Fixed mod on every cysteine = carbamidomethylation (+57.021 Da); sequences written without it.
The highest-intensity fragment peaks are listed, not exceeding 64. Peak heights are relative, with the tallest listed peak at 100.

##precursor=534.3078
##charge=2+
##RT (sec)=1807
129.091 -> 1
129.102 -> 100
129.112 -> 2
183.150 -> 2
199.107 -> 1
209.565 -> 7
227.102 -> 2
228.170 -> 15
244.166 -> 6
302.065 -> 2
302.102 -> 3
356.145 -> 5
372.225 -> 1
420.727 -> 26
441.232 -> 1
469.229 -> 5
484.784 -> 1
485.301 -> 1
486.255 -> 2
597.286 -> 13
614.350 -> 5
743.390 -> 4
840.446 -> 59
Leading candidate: VKPEELQPK (99%)
PTMs: none; Molecular formula: C48H82N12O15; Precursor mass error: -1.1 ppm; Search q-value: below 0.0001; Protein's organism: Liquorilactobacillus hordei; Stretches of unproven order: V1-K2, E5-L6, P8-K9
Peaks accounted for: y1-H2O (129.10), int PE-CO (199.11), int PE (227.10), b2 (228.17), y2 (244.17), int PEE (356.15), y3 (372.23), y7++ (420.73), int PEEL (469.23), int PEELQ (597.29), y5 (614.35), y6 (743.39), y7 (840.45)

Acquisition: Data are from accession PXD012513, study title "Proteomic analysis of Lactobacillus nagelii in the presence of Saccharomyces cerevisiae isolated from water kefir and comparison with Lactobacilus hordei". Recorded for this sample: organism: Liquorilactobacillus hordei; strain: TMW 1.1822; material: whole culture cells; treatment: none (single culture); time: 10 hour; medium: water kefir medium. Proteins were digested with trypsin. Instrument and fragmentation method: Q Exactive HF, HCD.